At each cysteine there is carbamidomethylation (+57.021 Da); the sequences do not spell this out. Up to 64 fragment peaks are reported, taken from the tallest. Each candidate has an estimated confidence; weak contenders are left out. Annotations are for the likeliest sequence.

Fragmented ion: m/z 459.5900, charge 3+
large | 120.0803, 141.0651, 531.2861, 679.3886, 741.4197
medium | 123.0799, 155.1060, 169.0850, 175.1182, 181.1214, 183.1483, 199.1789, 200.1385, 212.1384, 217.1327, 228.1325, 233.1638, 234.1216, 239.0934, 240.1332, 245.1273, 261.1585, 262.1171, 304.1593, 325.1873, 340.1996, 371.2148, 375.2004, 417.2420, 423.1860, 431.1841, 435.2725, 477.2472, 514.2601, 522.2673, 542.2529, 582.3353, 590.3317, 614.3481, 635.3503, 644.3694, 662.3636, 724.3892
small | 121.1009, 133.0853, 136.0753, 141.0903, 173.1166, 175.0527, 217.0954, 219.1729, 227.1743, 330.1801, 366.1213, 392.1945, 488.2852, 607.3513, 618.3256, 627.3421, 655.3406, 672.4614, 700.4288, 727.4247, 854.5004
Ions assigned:
* 175.1182 = y1 +R
* 304.1593 = y2 +E
* 417.2420 = y3 +I
* 531.2861 = y4 +N
* 644.3694 = y5 +L
* 741.4197 = y6 +P
* 371.2148 = y6^2
* 854.5004 = y7 +L
* 261.1585 = b2 +FL
* 522.2673 = b4 +FN
* 635.3503 = b5 +L
* 514.2601 = y4-NH3
* 627.3421 = y5-NH3
* 724.3892 = y6-NH3
* 618.3256 = b5-NH3
* 233.1638 = a2
* 607.3513 = a5
* 325.1873 = int(NLP)
* 375.2004 = int(LFN)
* 488.2852 = int(LFNL)
* 120.0803 = immonium F
First choice: FLFNLPLNIER as its M+1 isotope, probability 0.75 / FLFN[Deamidated]LPLNIER, probability 0.10
A deamidated peptide is hard to tell from a heavier isotope of the unmodified one.
Protein: Exocyst complex component 2 (EXOC2, Q96KP1)
Position in protein: 282-292
Observed mass: 1375.748 Da (M+1 peak)

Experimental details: Species: Homo sapiens. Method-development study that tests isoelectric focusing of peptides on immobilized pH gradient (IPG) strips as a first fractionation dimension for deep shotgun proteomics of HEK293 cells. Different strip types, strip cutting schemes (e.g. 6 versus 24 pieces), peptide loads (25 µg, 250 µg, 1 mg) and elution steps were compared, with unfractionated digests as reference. Peptides were produced with trypsin as the protease. Tandem mass spectra were obtained by HCD.